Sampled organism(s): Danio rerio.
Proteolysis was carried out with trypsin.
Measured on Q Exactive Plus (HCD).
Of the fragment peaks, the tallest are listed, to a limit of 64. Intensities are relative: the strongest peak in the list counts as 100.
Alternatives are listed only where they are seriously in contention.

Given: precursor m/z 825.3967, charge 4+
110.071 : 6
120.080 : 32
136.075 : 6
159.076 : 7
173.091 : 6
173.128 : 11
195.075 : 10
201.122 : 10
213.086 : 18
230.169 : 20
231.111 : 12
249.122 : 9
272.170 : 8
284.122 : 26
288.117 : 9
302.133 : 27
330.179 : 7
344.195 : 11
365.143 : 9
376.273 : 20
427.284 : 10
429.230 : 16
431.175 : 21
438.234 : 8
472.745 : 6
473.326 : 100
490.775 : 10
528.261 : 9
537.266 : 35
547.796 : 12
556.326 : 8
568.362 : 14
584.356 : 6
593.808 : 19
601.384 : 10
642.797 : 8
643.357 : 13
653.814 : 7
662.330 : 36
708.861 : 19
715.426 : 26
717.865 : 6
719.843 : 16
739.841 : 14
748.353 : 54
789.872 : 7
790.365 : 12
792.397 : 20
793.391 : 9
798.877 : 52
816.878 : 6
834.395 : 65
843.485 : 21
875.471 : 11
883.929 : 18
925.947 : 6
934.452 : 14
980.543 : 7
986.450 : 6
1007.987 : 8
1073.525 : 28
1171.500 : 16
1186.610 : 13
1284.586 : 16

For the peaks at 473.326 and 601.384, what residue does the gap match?
Subtraction gives 128.058, which matches the residue mass of glutamine (Q) (128.059).

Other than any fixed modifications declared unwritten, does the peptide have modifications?
Yes. Modification entry: acetylation on the N-terminus, a TMT 6/10/11-plex tag on K6, phosphorylation on S7 and a TMT 6/10/11-plex tag on K26.

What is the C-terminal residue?
Lysine (K).

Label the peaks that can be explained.
y1 +K[+229.1629]: 376.273
y2 +P: 473.326
y3 +Q: 601.384
y4 +N: 715.426
y5 +Q: 843.485
y6 +H: 980.543
y6(2+): 490.775
y7(2+) +N: 547.796
y10(2+) +GGD: 662.330
y11(2+) +D: 719.843
y12(2+) +G: 748.353
y13(2+) +T: 798.877
y14(2+) +A: 834.395
y15(2+) +V: 883.929
y16(2+) +T: 934.452
y17(2+) +F: 1007.987
b3 +[+42.0106]-TSA: 302.133
b4 +E: 431.175
b6(2+) +SK[+229.1629]: 438.234
b8 +S[+79.9663]E: 1171.500
b9 +L: 1284.586
b9(2+): 642.797
y3-NH3: 584.356
y10-NH3(2+): 653.814
y12-NH3(2+): 739.841
y13-H2O(2+): 789.872
y13-NH3(2+): 790.365
y16-NH3(2+): 925.947
b2-H2O: 213.086
b3-H2O: 284.122
b6-H2O(2+): 429.230
b7-H3PO4(2+): 472.745
b8-H3PO4: 1073.525
b8-H3PO4(2+): 537.266
b9-H3PO4: 1186.610
b9-H3PO4(2+): 593.808
b11-H3PO4(2+): 717.865
int. SA: 159.076
int. AT: 173.091
int. TV-CO: 173.128
int. TV: 201.122
int. FT-H2O: 231.111
int. FT: 249.122
int. SAE: 288.117
H immonium: 110.071
F immonium: 120.080
whole tag: 230.169

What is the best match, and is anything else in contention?
#1 [+42.0106]-TSAESK[+229.1629]S[+79.9663]ELFTVATGDGGDNHQNQPK[+229.1629], probability 85%
#2 [+42.0106]-TSAES[+79.9663]K[+229.1629]SELFTVATGDGGDNHQNQPK[+229.1629], probability 15%
Too few site-determining ions to place the modification firmly.

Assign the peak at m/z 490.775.
m/z 490.775 is assigned as y6(2+), that is, the last 6 residues (HQNQPK), charge 2+.

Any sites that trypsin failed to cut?
Total missed: 1 (after K6).

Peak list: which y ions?
y1, y2, y3, y4, y5, y6, y7, y10, y11, y12, y13, y14, y15, y16 and y17.